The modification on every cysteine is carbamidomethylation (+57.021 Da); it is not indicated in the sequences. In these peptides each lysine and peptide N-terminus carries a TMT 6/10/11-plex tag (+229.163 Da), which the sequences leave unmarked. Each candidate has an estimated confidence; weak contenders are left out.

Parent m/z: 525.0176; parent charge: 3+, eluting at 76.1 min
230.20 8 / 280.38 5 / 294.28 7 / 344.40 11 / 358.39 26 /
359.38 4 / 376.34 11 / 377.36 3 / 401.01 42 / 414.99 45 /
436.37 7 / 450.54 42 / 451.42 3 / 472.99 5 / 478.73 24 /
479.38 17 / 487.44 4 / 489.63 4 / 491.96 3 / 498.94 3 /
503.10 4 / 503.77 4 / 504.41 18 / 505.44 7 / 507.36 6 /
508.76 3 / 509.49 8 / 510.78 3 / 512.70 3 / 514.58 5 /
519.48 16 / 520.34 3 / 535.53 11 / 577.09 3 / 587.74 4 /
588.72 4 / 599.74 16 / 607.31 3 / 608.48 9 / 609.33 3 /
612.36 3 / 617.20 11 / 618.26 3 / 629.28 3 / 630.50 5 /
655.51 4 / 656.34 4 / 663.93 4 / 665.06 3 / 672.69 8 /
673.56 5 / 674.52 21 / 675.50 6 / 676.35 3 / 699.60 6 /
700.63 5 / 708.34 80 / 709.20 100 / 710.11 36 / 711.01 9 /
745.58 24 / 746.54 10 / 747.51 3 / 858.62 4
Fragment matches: 376.34 -> y(1), 504.41 -> y(2), 674.52 -> y(4), 745.58 -> y(5), 858.62 -> y(6), 414.99 -> b(3)^2, 450.54 -> b(4)^2, 478.73 -> b(5)^2, 535.53 -> b(6)^2, 599.74 -> b(7)^2, 358.39 -> b(2)^2 or y(1)-H2O, 519.48 -> precursor-H2O^3, 377.36 -> y(1) iso1, 505.44 -> y(2) iso1, 675.50 -> y(4) iso1, 746.54 -> y(5) iso1
Matches:
1. KQIAGLQK 99%
Molecular formula: C63[13C]12H132N15[15N]3O17
Monoisotopic mass: 1572.0331 Da
Error: -1.4 ppm
Matched intensity: 37%
Cleavages seen: 6 of 7
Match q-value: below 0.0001
Source protein: PTB domain-containing engulfment adapter protein 1 (GULP1, Q9UBP9)
Measured neutral mass: 1572.031 Da

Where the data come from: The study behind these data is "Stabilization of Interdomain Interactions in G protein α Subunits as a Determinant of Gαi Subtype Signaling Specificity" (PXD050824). Sample organism: Homo sapiens. Enzyme: trypsin. For these measurements the instrument was Orbitrap Fusion and fragmentation was done by CID. Expect fragment mass errors of up to 0.5 m/z.